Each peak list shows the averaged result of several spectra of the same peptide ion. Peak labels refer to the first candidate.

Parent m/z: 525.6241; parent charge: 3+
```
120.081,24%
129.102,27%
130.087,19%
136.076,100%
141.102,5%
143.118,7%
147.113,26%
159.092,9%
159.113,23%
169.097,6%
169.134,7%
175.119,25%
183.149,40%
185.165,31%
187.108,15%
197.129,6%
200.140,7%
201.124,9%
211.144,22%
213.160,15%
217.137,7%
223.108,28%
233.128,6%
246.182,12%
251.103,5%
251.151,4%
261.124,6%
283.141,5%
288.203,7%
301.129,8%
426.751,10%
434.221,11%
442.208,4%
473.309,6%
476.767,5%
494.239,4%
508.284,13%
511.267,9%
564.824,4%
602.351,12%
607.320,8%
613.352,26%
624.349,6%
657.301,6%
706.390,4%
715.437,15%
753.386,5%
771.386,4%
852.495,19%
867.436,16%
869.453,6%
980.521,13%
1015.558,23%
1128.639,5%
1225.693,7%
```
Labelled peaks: y1 = 147.11, y2 = 246.18, y4 = 473.31, y5 = 602.35, y6 = 715.44, y7 = 852.50, y7++ = 426.75, y8 = 1015.56, y8++ = 508.28, y9 = 1128.64, y9++ = 564.82, y10 = 1225.69, y10++ = 613.35, b2 = 187.11, y1-H2O = 129.10, y1-NH3 = 130.09, b2-H2O = 169.10, a2 = 159.11, int. PI-CO = 183.15, int. IV-CO = 185.17, int. PI = 211.14, int. IV = 213.16, int. SY-CO = 223.11, int. YP-CO = 233.13, int. SY = 251.10, int. HI = 251.15, int. YP = 261.12, int. YH = 301.13, int. HIEN = 494.24, int. PIYH = 511.27, int. PIYHI = 624.35, int. PIYHIE = 753.39, imm. Y = 136.08
Match: VSYPIYHIENIVK
Reliability: high, 99%
Other contenders: -
PTMs: none | Elemental formula: C75H115N17O20 | Backbone bonds with an ion: 10 of 12 | Order not shown by the fragments: V1-S2, N10-I11

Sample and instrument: organism=Escherichia coli. The experiment used HCD for fragmentation.